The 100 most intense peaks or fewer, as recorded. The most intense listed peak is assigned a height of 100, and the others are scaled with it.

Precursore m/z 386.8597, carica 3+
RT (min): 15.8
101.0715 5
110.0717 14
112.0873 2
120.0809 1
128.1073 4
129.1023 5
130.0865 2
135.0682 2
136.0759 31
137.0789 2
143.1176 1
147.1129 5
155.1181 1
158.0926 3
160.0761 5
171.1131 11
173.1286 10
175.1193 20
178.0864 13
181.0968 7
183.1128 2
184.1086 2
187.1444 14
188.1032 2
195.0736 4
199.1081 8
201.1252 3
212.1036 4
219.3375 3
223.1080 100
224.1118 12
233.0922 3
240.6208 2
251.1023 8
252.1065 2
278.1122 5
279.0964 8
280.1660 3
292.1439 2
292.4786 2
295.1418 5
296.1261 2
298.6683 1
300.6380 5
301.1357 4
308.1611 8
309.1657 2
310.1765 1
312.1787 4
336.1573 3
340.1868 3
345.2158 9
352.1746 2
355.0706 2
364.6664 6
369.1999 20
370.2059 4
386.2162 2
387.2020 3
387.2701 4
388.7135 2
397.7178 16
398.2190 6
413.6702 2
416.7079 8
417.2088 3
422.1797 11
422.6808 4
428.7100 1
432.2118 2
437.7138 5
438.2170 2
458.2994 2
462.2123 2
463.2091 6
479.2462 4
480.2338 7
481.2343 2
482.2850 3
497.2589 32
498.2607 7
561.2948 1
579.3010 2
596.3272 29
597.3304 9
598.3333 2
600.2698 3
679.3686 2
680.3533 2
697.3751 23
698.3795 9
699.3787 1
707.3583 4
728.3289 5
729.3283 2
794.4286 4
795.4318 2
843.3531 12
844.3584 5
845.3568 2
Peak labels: 101.0715 is Q immonium | 110.0717 is H immonium | 112.0873 is R-NH3 immonium | 136.0759 is Y immonium | 137.0789 is Y immonium 13C | 158.0926 is y1-NH3 | 171.1131 is internal PT-CO | 173.1286 is internal TV-CO | 175.1193 is y1 | 181.0968 is internal PT-H2O | 183.1128 is internal TV-H2O | 184.1086 is internal NP-CO | 199.1081 is internal PT | 201.1252 is internal TV | 212.1036 is internal NP | 223.1080 is a2 | 224.1118 is a2 13C | 233.0922 is b2-H2O | 240.6208 is y4-NH3++ | 251.1023 is b2 | 252.1065 is b2 13C | 278.1122 is internal YN | 298.6683 is y5++ | 312.1787 is y2 | 340.1868 is y6-H2O++ | 352.1746 is y3-NH3 | 369.1999 is y3 | 370.2059 is y3 13C | 388.7135 is y7-H2O++ | 397.7178 is y7++ | 398.2190 is y7++ 13C | 479.2462 is y4-H2O | 480.2338 is y4-NH3 | 481.2343 is y4-NH3 13C | 497.2589 is y4 | 498.2607 is y4 13C | 579.3010 is y5-NH3 | 596.3272 is y5 | 597.3304 is y5 13C | 598.3333 is y5 13C2 | 679.3686 is y6-H2O | 680.3533 is y6-NH3 | 697.3751 is y6 | 698.3795 is y6 13C | 699.3787 is y6 13C2 | 794.4286 is y7 | 795.4318 is y7 13C
Shortlist:
1. SYNPTVQGHR, near certain, 99%
Molecular formula: C49H75N17O16
Monoisotopic mass: 1157.5578 Da
Error: -0.4 ppm
Cleavages seen: 8 of 9
Residues the ladder does not order: S1-Y2

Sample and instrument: Digestion was done with trypsin. Which instrument? Q Exactive.